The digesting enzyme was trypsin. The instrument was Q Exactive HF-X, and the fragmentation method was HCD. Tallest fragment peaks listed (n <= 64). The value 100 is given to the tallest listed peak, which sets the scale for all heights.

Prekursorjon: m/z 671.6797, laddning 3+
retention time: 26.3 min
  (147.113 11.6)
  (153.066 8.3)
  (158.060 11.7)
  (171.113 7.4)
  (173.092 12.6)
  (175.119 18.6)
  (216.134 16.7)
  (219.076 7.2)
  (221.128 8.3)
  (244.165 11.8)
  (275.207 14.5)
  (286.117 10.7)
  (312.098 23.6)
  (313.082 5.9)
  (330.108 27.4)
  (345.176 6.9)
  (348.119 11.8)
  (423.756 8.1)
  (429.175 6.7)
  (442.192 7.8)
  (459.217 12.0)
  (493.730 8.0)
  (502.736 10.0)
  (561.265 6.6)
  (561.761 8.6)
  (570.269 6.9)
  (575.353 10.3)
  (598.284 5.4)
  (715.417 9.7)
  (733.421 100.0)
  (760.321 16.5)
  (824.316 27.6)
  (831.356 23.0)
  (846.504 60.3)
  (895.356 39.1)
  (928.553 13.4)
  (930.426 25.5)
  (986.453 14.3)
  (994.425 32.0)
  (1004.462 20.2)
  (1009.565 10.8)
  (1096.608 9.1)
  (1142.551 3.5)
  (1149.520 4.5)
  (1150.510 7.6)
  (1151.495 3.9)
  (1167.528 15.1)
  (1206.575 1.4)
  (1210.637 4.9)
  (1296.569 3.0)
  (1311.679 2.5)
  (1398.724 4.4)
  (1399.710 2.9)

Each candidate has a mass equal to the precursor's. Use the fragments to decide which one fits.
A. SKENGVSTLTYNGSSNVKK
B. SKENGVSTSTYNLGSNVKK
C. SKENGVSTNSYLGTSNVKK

C

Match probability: 0.99
Identified fragments: {"y1": 147.113, "int LG": 171.113, "b3²⁺": 173.092, "b2": 216.134, "y2": 275.207, "b3": 345.176, "y8²⁺": 423.756, "b4-NH3": 442.192, "b4": 459.217, "b10-H2O²⁺": 493.730, "b10²⁺": 502.736, "y5": 575.353, "b6-NH3": 598.284, "y7-H2O": 715.417, "y7": 733.421, "y8": 846.504, "b10-H2O": 986.453, "b10": 1004.462, "y9": 1009.565, "y10": 1096.608, "b11-H2O": 1149.520, "b11-NH3": 1150.510, "b11": 1167.528, "y11": 1210.637, "y12": 1311.679, "y13": 1398.724}